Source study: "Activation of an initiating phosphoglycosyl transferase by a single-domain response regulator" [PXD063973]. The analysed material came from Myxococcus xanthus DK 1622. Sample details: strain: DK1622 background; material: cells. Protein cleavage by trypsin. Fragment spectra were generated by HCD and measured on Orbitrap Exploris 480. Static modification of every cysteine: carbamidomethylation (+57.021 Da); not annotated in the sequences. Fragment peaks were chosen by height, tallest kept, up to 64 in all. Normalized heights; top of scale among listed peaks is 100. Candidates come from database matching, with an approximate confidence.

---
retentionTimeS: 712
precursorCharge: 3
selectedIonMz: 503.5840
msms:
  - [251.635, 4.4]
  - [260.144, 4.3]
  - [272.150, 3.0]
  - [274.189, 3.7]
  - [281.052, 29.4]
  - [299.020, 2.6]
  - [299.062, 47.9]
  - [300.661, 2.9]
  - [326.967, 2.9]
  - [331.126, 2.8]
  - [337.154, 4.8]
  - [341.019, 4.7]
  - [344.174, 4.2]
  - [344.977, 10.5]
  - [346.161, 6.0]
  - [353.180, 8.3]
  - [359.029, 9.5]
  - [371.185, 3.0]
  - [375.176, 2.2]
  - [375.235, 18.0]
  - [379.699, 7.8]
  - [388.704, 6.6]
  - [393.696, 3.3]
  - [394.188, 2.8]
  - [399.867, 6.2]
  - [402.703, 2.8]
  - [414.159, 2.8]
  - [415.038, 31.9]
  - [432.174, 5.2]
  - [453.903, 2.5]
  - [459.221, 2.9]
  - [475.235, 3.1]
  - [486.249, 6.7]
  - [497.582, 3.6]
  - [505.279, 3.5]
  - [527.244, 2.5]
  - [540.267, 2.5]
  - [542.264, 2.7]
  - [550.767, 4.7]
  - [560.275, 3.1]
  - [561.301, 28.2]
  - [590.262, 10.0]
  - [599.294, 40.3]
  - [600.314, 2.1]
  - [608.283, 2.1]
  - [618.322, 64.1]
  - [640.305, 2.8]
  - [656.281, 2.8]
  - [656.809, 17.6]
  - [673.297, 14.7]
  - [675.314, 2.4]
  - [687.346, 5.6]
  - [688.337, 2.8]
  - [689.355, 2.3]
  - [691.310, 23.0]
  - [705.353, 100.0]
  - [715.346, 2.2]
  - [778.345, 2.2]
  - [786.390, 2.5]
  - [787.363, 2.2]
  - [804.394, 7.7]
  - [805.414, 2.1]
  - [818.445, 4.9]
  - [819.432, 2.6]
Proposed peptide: MKNTDTLSGGETVR, almost certain
Molecular formula: C60H105N19O24S
Theoretical neutral mass: 1507.7301 Da
Matched intensity: 55%
Backbone bonds with an ion: 10 of 13
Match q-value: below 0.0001
Taxon: Myxococcus xanthus
Precursor neutral mass: 1507.730 Da
Order not fixed by the main ion series: N3-T4, G10-E11, V13-R14
Peak assignments:
- b2, 260.144
- y5-H2O++, 272.150
- y2, 274.189
- y6-H2O++, 300.661
- internal NTD, 331.126
- b6-H2O++, 337.154
- y7-H2O++, 344.174
- b6++, 346.161
- y7++, 353.180
- y3, 375.235
- b7-H2O++, 393.696
- b7-NH3++, 394.188
- b7++, 402.703
- internal NTDT, 432.174
- internal KNTD, 459.221
- b4, 475.235
- p-H2O+++, 497.582
- y5, 561.301
- b5, 590.262
- y6-H2O, 600.314
- y6, 618.322
- b6-H2O, 673.297
- y7-H2O, 687.346
- y13++, 689.355
- b6, 691.310
- y7, 705.353
- b7-H2O, 786.390
- b7-NH3, 787.363
- b7, 804.394
- y8, 818.445